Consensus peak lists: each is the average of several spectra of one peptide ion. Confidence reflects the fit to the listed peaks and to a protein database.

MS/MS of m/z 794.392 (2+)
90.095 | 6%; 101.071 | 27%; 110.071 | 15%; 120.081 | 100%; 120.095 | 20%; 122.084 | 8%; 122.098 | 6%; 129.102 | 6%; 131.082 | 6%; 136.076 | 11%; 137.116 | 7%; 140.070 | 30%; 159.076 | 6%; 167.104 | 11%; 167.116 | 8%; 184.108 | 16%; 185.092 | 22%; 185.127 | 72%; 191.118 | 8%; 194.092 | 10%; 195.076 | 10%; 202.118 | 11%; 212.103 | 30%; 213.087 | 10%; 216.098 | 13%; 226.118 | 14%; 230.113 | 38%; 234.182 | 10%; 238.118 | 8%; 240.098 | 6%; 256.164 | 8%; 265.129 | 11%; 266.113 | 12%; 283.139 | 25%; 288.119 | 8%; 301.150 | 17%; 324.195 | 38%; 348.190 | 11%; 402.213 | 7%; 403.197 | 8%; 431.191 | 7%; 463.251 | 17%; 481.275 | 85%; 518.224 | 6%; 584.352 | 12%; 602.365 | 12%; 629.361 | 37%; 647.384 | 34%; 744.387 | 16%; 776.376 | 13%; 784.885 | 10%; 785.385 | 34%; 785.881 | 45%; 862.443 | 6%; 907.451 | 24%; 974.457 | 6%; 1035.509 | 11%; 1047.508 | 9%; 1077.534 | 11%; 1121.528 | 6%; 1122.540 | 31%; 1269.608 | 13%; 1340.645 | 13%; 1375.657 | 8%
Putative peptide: QTAFSQYDR(+10)PQAR(+10), very strong, 99%
Mods: a heavy SILAC label on R9 and a heavy SILAC label on R13
Chemical formula: C55[13C]12H102N14[15N]8O22
Calculated mass: 1586.7704 Da
Explained intensity: 51%
Cleavages seen: 6 of 12
Taxon: Escherichia coli
Explained peaks: 185.127 (y1), 256.164 (y2), 481.275 (y4), 647.384 (y5), 230.113 (b2), 301.150 (b3), 167.116 (y1-H2O), 212.103 (b2-H2O), 213.087 (b2-NH3), 283.139 (b3-H2O), 431.191 (b4-NH3), 518.224 (b5-NH3), 101.071 (a1), 202.118 (a2), 785.385 (precursor-H2O++), 785.881 (precursor-NH3++), 216.098 (SQ internal), 226.118 (PQ internal), 120.081 (imm(F)), 136.076 (imm(Y))

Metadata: Sample from Escherichia coli. Fragmentation by HCD.